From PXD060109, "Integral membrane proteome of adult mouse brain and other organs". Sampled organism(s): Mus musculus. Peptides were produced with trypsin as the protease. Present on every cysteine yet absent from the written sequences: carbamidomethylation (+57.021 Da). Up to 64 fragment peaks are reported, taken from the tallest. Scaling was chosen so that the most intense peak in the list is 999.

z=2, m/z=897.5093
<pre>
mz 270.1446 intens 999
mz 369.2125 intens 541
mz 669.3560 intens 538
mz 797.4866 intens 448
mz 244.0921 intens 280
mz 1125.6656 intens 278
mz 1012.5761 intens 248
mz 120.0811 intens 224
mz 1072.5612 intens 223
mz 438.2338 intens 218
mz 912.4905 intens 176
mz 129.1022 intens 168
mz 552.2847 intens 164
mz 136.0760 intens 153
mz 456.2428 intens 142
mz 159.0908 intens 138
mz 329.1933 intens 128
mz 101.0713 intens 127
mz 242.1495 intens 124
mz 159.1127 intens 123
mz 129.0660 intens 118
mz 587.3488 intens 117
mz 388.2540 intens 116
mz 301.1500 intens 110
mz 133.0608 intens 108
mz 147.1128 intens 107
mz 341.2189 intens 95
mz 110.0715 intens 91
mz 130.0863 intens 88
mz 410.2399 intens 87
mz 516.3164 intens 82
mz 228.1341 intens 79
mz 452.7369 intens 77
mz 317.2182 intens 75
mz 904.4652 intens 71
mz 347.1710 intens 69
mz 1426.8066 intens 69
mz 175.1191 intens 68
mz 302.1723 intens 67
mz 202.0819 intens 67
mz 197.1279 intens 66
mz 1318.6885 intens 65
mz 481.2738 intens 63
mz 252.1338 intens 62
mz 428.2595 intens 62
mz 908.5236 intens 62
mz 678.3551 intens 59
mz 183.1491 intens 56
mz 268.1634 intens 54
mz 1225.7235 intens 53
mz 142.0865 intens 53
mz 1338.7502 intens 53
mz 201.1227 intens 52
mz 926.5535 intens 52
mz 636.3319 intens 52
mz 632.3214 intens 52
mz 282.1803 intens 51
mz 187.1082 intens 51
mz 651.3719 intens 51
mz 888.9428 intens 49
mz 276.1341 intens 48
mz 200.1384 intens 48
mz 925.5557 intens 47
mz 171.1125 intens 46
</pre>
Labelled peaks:
* 147.1128 = y1
* 317.2182 = y3
* 388.2540 = y4
* 516.3164 = y5
* 587.3488 = y6
* 797.4866 = y8
* 925.5557 = y9
* 1012.5761 = y10
* 1125.6656 = y11
* 1338.7502 = y13
* 142.0865 = b1
* 270.1446 = b2
* 369.2125 = b3
* 456.2428 = b4
* 669.3560 = b6
* 129.1022 = y1-H2O
* 130.0863 = y1-NH3
* 908.5236 = y9-NH3
* 252.1338 = b2-H2O
* 438.2338 = b4-H2O
* 552.2847 = b5-H2O
* 242.1495 = a2
* 341.2189 = a3
* 159.1127 = VS-CO internal
* 171.1125 = AV internal
* 187.1082 = VS internal
* 200.1384 = QV-CO internal
* 201.1227 = LS internal
* 202.0819 = SN internal
* 228.1341 = QV internal
* 282.1803 = PLA internal
* 301.1500 = VSN internal
* 410.2399 = QPLA internal
* 481.2738 = PLAQA internal
* 101.0713 = Q immonium
* 926.5535 = y9 13C
Interpretation: [Formyl]-LQVSNVLSQPLAQAAVK
Estimated confidence: fairly confident, 90%
Molecular formula: C79H136N22O25; Cleavages seen: 13 of 16; Source protein: Dolichyl-diphosphooligosaccharide--protein glycosyltransferase subunit 2 (Rpn2, Q9DBG6); Residues: 290-306; Organism: Mus musculus; Measured neutral mass: 1793.004 Da